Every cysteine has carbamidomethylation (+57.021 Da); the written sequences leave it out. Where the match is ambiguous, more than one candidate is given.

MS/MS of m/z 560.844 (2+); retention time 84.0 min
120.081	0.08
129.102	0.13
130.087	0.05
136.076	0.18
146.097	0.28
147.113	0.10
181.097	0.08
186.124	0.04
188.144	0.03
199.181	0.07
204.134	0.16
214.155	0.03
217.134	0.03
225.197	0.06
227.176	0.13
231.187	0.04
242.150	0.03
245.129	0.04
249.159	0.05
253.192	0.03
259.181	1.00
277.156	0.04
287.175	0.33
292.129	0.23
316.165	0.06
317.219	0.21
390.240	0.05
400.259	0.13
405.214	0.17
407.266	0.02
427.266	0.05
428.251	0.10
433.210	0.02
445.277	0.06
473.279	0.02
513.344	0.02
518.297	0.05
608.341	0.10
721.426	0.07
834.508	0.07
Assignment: (+26.02)-FLLLYQLGK
Confidence: 85%
Other candidates: none found
Mods: an acetaldehyde adduct on the N-terminus | Matched intensity: 90% | Bonds covered: 7 of 8 | Species: Treponema denticola | Precursor neutral mass: 1119.673 Da
Peak assignments: a2 = 259.181, b2 = 287.175, a1 = 146.097, YQ internal = 292.129, y3 = 317.219, Imm-Y = 136.076, LYQ internal = 405.214, y2 = 204.134, y1-H2O = 129.102, LL internal = 227.176, b3 = 400.259, y5 = 608.341, y4-NH3 = 428.251, y1 = 147.113, Imm-F = 120.081, LL-CO internal = 199.181, y7 = 834.508, y6 = 721.426, y4 = 445.277, LLYQ internal = 518.297, y1-NH3 = 130.087, y4-H2O = 427.266, LY-CO internal = 249.159, LLY internal = 390.240, LY internal = 277.156, y2-H2O = 186.124, QL-CO internal = 214.155, QL internal = 242.150, b4 = 513.344

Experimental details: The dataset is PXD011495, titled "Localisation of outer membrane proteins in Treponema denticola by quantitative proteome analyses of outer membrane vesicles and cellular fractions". Sample from Treponema denticola ATCC 35405. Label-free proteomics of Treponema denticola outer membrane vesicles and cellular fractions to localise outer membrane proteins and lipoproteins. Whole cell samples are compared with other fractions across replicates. Sample conditions: strain: ATCC 35405. The proteins were cleaved with trypsin. Spectra were recorded on Q Exactive using HCD fragmentation.